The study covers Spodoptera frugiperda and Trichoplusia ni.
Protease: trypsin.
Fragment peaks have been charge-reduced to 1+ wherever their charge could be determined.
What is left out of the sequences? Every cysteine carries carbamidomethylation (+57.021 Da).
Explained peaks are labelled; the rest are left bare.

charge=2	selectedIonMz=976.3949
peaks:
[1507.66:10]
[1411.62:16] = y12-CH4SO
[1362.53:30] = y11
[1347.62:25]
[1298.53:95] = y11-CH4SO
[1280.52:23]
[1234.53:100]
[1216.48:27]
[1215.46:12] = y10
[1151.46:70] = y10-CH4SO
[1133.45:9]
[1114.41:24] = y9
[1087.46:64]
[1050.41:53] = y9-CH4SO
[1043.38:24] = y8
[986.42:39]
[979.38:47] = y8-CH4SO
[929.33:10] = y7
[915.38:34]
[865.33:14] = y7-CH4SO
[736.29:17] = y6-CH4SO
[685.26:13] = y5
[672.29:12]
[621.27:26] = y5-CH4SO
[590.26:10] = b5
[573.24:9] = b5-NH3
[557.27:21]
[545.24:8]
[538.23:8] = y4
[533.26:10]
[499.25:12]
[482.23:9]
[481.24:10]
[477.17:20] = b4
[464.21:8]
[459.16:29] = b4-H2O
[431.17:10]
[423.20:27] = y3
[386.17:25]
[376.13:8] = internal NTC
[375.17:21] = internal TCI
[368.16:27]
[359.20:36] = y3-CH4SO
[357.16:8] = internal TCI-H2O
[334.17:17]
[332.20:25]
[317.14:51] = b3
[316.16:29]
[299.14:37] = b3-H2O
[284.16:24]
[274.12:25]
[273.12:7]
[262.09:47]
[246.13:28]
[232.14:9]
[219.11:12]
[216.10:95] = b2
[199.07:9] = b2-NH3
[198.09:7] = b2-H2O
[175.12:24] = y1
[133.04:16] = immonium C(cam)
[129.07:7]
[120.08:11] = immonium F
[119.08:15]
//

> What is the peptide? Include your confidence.
TNTCIFTANEDM[+15.9949]DTM[+15.9949]R
How sure: secure
Could also be: nothing close

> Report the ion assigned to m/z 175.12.
Peak at m/z 175.12, assigned y1: the last residue (R), charge 1+.

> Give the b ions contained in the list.
b2, b3, b4 and b5.

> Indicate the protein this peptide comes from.
Protein krasavietz (LOC118277949, A0A9R0EQT0, Spodoptera frugiperda), residues 94 to 109; it is shared, with other genes numbering 1.

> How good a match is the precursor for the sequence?
Theoretical m/z 976.3952; mass error -0.3 ppm.